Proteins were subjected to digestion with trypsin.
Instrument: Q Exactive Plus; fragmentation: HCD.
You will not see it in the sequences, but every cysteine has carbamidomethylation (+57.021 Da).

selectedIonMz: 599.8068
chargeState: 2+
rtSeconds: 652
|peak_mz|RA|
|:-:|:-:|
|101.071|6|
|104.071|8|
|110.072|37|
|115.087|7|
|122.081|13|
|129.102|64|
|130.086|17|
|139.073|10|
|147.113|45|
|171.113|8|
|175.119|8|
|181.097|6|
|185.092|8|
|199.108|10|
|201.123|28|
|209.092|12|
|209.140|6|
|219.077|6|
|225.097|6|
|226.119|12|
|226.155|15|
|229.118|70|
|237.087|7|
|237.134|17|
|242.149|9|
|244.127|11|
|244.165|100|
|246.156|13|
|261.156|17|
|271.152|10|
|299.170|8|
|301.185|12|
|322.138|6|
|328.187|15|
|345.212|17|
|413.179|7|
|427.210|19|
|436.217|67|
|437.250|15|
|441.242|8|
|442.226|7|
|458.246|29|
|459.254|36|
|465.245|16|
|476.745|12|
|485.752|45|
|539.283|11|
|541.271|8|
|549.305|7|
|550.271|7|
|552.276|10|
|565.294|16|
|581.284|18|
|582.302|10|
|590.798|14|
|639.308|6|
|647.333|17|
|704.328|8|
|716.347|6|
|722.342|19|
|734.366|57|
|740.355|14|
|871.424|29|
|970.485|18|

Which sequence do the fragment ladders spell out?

The 2+ precursor at m/z 599.8068 corresponds to a neutral mass of 1197.599 Da.

y ladder, read from the C-terminal end, beginning with water plus a proton (19.018):
y1 147.113: +128.095 = K
y2 261.156: +114.043 = N
y4 459.254: +198.098 = possibly P + T (order not shown)
y6 647.333: +188.079 = possibly G + M, or S + T (order not shown)
y7 734.366: +87.033 = S
y8 871.424: +137.058 = H
y9 970.485: +99.061 = V
Difference between MH+ and the last y ion: 228.12 = possibly D + L/I, or E + V (order not shown)

With a proton (1.007) as the starting point, the b ladder from the N-terminus reads:
b2 229.118: +228.111 = possibly D + L/I, or E + V, or M + P (order not shown)
b3 328.187: +99.069 = V
b4 465.245: +137.058 = H
b5 552.276: +87.031 = S
b6 639.308: +87.032 = S
b7 740.355: +101.047 = T

The steps fix [gap 228.111]VHSST[gap 198.098]NK, where a mass stands for residues that they leave open.

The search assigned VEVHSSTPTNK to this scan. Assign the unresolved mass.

- VE: calculated 228.111, observed 228.111
- PT: calculated 198.100, observed 198.098
Peptide mass: 1197.599 Da (calculated).

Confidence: 99%
Interpreted peaks: 110.072 -> imm. H, 129.102 -> y1-H2O, 130.086 -> y1-NH3, 147.113 -> y1, 171.113 -> int TP-CO, 181.097 -> int TP-H2O, 199.108 -> int TP, 201.123 -> a2, 209.140 -> int VH-CO, 225.097 -> int HS, 229.118 -> b2, 237.134 -> int VH, 244.127 -> y2-NH3, 261.156 -> y2, 328.187 -> b3, 413.179 -> int HSST, 427.210 -> y8-H2O^2, 436.217 -> y8^2, 437.250 -> a4, 441.242 -> y4-H2O, 442.226 -> y4-NH3, 459.254 -> y4, 465.245 -> b4, 476.745 -> y9-H2O^2, 485.752 -> y9^2, 541.271 -> y10-H2O^2, 550.271 -> y10^2, 552.276 -> b5, 590.798 -> parent-H2O^2, 639.308 -> b6, 647.333 -> y6, 722.342 -> b7-H2O, 734.366 -> y7, 740.355 -> b7, 871.424 -> y8, 970.485 -> y9